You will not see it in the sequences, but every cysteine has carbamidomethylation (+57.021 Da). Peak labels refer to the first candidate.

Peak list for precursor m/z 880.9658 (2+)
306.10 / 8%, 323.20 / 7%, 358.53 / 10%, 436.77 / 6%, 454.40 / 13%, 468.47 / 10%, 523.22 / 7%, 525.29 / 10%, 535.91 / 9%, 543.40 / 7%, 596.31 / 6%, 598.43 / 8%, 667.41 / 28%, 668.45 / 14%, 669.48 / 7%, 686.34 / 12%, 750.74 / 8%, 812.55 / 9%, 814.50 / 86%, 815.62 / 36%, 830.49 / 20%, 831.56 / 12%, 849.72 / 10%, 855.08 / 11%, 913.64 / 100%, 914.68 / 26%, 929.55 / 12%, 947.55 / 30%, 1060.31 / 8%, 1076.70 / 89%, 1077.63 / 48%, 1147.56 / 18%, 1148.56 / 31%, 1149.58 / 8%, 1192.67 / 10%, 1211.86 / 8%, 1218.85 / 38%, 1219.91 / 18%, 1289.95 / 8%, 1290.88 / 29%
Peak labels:
913.64  y8
1076.70  y9
814.50  y7
1077.63  y9 13C
1218.85  y11
815.62  y7 13C
947.55  b9
1290.88  b12
667.41  b7-H2O
914.68  y8 13C
830.49  b8-H2O
1147.56  y10
1219.91  y11 13C
454.40  b4-H2O or y4-NH3
929.55  b9-H2O
358.53  y3
525.29  b5-H2O
1289.95  y12
543.40  b5
596.31  b6-H2O
Top candidate: EQTLAAAYVPVM(ox)LNPK
Est. probability: 99%
Other candidates: none
Modified residues: oxidation on M12 | Formula: C79H129N19O24S | Theoretical neutral mass: 1759.9179 Da | Share of listed intensity explained: 76% | Bond coverage: 8 of 15 | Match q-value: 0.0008

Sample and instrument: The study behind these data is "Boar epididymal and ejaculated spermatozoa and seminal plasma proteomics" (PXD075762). The sample is from Sus scrofa domesticus. Conditions of this sample: strain: Pietrain; material: ejaculated spermatozoa; health: mature fertile; fraction: gel band 17; extract: SDS extraction, SDS-PAGE in-gel tryptic digest. Protease: trypsin. The fragmentation method was CID, and the measurements were made on LTQ Orbitrap Velos. Fragment tolerance: 0.5 m/z.